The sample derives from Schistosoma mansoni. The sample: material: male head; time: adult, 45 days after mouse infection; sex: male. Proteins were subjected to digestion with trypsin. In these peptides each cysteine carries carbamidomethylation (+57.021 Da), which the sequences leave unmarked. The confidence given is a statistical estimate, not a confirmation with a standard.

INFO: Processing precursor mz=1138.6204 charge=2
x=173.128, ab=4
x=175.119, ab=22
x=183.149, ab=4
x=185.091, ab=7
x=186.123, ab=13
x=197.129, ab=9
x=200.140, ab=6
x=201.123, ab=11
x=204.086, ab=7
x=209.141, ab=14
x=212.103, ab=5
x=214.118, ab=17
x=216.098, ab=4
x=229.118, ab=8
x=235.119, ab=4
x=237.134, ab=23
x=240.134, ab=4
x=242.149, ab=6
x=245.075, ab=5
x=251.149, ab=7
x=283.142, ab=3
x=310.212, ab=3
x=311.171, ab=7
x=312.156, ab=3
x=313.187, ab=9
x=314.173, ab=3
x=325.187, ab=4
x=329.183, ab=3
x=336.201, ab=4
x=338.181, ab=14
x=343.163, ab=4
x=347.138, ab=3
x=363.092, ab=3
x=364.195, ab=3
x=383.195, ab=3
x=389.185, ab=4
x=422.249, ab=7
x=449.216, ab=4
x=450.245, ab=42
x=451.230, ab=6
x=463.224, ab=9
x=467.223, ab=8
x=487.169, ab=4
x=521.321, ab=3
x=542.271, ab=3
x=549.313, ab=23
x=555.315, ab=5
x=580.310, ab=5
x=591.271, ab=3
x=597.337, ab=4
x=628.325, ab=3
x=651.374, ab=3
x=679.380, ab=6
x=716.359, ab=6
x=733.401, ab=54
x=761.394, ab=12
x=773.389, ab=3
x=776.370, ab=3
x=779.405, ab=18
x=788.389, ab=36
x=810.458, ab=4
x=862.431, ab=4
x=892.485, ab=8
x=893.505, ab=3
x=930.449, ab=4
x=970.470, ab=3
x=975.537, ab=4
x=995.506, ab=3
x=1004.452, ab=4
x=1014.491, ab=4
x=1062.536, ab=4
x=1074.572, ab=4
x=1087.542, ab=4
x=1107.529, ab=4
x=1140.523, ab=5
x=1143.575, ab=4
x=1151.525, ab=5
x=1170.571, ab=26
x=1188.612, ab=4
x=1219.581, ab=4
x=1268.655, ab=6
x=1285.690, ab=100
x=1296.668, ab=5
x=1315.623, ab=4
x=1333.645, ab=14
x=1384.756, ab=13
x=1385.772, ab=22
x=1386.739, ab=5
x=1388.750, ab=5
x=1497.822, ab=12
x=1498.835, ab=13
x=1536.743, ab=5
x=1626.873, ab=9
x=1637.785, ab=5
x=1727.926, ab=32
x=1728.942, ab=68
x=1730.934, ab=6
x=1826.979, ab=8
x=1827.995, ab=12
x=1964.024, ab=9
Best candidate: NVVHVTEIVPNVIEPSFGIGR
Reliability: firm
Competing matches: nothing close
PTMs: none
Calculated monoisotopic mass: 2275.2325 Da
Precursor mass error: -2.7 ppm
Matched intensity: 56%
Bond coverage: 13 of 20
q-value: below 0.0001
Neutral mass: 2275.226 Da
Residues the ladder does not order: N1-V2, P10-V12, P15-S16, F17-G20
Interpreted peaks:
1285.690 y12
733.401 y7
450.245 b4
1727.926 b16
549.313 b5
237.134 int VH
175.119 y1
779.405 b7
214.118 b2
209.141 int VH-CO
338.181 int HVT
1384.756 y13
186.123 a2
1498.835 y14 13C
761.394 b7-H2O
1827.995 y17 13C
1497.822 y14
201.123 int VT
313.187 b3
197.129 int VP
1626.873 y15
1826.979 y17
892.485 b8
467.223 int HVTE
422.249 a4
311.171 int VPN
185.091 int PS
1268.655 y12-NH3
212.103 int PN
173.128 int VT-CO
862.431 y8
975.537 y9
336.201 int VVH
521.321 a5
310.212 int IVP